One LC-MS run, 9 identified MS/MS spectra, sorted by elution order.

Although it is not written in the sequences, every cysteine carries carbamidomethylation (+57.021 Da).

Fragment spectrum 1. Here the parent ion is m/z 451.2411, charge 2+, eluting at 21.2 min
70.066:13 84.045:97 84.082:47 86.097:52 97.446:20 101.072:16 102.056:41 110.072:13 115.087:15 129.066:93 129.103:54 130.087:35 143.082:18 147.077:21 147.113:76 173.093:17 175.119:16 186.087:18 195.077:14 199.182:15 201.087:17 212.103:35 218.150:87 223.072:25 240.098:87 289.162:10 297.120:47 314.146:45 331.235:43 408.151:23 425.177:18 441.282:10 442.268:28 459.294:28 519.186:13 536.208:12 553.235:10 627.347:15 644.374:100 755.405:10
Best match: EQGQQLAK (99%)
Intensity explained: 71%
Annotated peaks: 644.374 = y6; 84.045 = immonium E-H2O; 218.150 = y2; 240.098 = b2-H2O; 147.113 = y1; 129.103 = y1-H2O; 86.097 = immonium L/I; 297.120 = b3-H2O; 84.082 = immonium K-NH3; 314.146 = int. QGQ; 331.235 = y3; 102.056 = a1; 130.087 = y1-NH3; 459.294 = y4; 442.268 = y4-NH3; 425.177 = b4-H2O; 186.087 = int. QG; 101.072 = immonium Q; 627.347 = y6-NH3; 553.235 = b5-H2O; 441.282 = y4-H2O; 755.405 = y7-NH3

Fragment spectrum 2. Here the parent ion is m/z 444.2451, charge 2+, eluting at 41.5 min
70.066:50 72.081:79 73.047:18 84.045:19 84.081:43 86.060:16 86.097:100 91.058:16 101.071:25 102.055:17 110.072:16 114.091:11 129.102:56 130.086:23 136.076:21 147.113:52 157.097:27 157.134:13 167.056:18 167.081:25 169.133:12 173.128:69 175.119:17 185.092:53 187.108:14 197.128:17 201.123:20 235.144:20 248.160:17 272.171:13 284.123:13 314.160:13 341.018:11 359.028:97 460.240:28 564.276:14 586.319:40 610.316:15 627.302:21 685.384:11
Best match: TVQVPDTK (95%)
Intensity explained: 41%
Annotated peaks: 72.081 = immonium V; 173.128 = a2; 129.102 = y1-H2O; 147.113 = y1; 70.066 = immonium P; 84.081 = immonium K-NH3; 460.240 = y4; 101.071 = immonium Q; 130.086 = y1-NH3; 201.123 = b2; 84.045 = immonium Q-NH3; 248.160 = y2

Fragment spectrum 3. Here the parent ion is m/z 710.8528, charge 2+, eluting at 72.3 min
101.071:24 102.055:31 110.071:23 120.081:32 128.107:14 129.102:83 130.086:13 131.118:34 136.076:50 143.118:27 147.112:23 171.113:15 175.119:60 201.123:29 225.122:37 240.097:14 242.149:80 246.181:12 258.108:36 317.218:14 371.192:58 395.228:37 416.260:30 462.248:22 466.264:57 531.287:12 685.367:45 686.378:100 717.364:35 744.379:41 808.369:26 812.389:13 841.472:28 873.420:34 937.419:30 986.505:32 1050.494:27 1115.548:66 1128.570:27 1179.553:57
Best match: IQELEAQM(ox)GVMR (98%)
Intensity explained: 48%
Annotated peaks: 242.149 = b2; 1115.548 = b10; 175.119 = y1; 371.192 = b3; 466.264 = b4-H2O; 1179.553 = y10; 744.379 = y7-CH4SO; 225.122 = b2-NH3; 873.420 = y8-CH4SO; 986.505 = y9-CH4SO; 102.055 = immonium E; 937.419 = y8; 1050.494 = y9; 808.369 = y7; 101.071 = immonium Q; 462.248 = y4

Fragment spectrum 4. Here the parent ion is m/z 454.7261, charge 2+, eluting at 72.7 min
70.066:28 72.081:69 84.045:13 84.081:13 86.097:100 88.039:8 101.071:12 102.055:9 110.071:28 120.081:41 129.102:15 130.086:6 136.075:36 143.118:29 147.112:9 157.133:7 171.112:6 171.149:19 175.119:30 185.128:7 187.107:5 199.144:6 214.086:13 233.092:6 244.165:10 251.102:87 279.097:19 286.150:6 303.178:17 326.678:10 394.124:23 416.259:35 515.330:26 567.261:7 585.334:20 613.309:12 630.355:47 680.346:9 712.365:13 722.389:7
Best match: DYDVLAGR (99%)
Intensity explained: 60%
Annotated peaks: 86.097 = immonium L/I; 251.102 = a2; 72.081 = immonium V; 630.355 = y6; 136.075 = immonium Y; 416.259 = y4; 175.119 = y1; 515.330 = y5; 394.124 = b3; 279.097 = b2; 303.178 = y3; 88.039 = a1; 157.133 = int. LA-CO; 185.128 = int. LA; 286.150 = y3-NH3

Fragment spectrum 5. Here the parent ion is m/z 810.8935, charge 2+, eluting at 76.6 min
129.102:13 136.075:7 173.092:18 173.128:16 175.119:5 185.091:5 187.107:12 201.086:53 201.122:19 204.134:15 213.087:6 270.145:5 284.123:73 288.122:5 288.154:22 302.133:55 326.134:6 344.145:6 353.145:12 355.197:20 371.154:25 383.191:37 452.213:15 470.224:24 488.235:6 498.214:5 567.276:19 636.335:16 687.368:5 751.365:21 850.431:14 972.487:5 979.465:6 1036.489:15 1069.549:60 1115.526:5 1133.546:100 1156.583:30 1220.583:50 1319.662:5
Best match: AETVSPGEVDAM(ox)TLGK (99%)
Intensity explained: 91%
Annotated peaks: 1133.546 = y11; 284.123 = b3-H2O; 1069.549 = y11-CH4SO; 302.133 = b3; 201.086 = b2; 1220.583 = y12; 383.191 = b4-H2O; 1156.583 = y12-CH4SO; 371.154 = int. SPGE; 470.224 = b5-H2O; 288.154 = int. TVS; 751.365 = y7; 567.276 = y11++; 201.122 = int. TV; 173.092 = a2; 173.128 = int. TV-CO; 636.335 = y6; 204.134 = y2; 1036.489 = y10; 850.431 = y8; 129.102 = y1-H2O; 187.107 = y2-NH3; 344.145 = int. EVD; 488.235 = b5; 979.465 = y9; 326.134 = int. EVD-H2O; 1115.526 = y11-H2O; 687.368 = y7-CH4SO; 498.214 = int. PGEVD; 270.145 = int. TVS-H2O; 185.091 = int. SP

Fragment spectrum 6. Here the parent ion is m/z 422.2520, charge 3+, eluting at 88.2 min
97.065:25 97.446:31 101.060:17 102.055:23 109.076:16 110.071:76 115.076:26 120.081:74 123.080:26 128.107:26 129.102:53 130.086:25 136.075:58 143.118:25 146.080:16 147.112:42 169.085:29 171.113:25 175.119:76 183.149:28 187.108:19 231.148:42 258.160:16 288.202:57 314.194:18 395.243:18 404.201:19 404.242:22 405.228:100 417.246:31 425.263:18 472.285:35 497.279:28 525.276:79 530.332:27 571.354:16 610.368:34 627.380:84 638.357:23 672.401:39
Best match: ERPAAIPIEIR (99%)
Intensity explained: 33%
Annotated peaks: 627.380 = y5; 525.276 = b5; 175.119 = y1; 288.202 = y2; 610.368 = a6; 417.246 = y3; 497.279 = a5; 530.332 = y4; 638.357 = b6; 102.055 = a1; 314.194 = y5++

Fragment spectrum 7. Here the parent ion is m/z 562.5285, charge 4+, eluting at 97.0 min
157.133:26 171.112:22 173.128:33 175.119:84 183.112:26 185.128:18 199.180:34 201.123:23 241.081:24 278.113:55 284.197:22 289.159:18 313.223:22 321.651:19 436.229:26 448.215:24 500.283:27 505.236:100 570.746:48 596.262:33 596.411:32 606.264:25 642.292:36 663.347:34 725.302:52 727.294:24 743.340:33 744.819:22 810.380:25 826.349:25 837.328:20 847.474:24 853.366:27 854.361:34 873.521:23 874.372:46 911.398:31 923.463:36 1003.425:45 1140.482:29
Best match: KAIIGLYNYAHEMTHGASDR (99%)
Intensity explained: 59%
Annotated peaks: 505.236 = y5; 175.119 = y1; 278.113 = int. YN; 570.746 = y10++; 1003.425 = y9; 642.292 = y6; 743.340 = y7; 596.411 = b6; 911.398 = y16++; 1140.482 = y10; 157.133 = int. AI-CO; 183.112 = b2-NH3; 606.264 = y11++; 826.349 = y14++; 448.215 = y4; 873.521 = b8; 171.112 = int. IG; 744.819 = y13++; 284.197 = int. IIG; 313.223 = b3; 321.651 = y6++; 185.128 = int. AI

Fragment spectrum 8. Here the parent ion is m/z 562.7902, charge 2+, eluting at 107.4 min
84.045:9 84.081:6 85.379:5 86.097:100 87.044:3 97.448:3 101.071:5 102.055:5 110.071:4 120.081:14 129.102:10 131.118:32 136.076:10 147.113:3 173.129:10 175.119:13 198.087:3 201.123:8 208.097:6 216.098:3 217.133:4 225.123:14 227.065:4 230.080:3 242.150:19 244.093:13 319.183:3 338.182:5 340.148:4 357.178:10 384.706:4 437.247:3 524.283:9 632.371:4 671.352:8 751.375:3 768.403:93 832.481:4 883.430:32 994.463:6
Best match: LQDPFSVYR (99%)
Intensity explained: 76%
Annotated peaks: 86.097 = immonium L/I; 768.403 = y6; 883.430 = y7; 242.150 = b2; 120.081 = immonium F; 225.123 = b2-NH3; 244.093 = int. QD; 175.119 = y1; 136.076 = immonium Y; 357.178 = b3; 84.045 = immonium Q-NH3; 524.283 = y4; 671.352 = y5; 994.463 = y8-NH3; 101.071 = immonium Q; 338.182 = y2; 340.148 = b3-NH3; 384.706 = y6++; 437.247 = y3; 216.098 = int. QD-CO; 751.375 = y6-NH3

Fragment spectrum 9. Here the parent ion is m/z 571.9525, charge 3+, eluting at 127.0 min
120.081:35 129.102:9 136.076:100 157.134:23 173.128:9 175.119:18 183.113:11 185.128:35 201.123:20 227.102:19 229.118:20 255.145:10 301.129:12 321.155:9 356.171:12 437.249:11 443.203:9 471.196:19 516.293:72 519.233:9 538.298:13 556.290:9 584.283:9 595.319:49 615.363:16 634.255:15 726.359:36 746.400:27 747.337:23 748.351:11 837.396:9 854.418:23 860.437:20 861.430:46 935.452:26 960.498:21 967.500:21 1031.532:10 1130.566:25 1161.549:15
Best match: IDAFHYIQMGTVYR (99%)
Intensity explained: 54%
Annotated peaks: 136.076 = immonium Y; 595.319 = y5; 726.359 = y6; 120.081 = immonium F; 1130.566 = y9; 854.418 = y7; 967.500 = y8; 860.437 = b7; 201.123 = a2; 229.118 = b2; 471.196 = int. DAFH; 175.119 = y1; 538.298 = y4; 301.129 = int. HY; 356.171 = int. AFH; 437.249 = y3; 584.283 = b5; 321.155 = y2-NH3; 519.233 = int. AFHY; 556.290 = a5; 837.396 = y7-NH3

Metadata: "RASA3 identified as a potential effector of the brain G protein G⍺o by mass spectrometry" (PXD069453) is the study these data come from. Material from Mus musculus was analysed. Whole brain lysate pretreated with GDP or GTPγS; anti-Gαo or control IgG crosslinked-bead IP; short SDS-PAGE gel plug, in-gel trypsin digestion; nanoACQUITY UPLC C18, Q Exactive Plus DDA HCD. The sample: material: whole brain lysate immunoprecipitate; treatment: anti-Gαo IP, GTPγS; dose: 100 µM nucleotide; extract: gel plug in-gel tryptic digest. Enzymatic digestion was performed using trypsin. Fragmentation by HCD; spectra measured on Q Exactive Plus.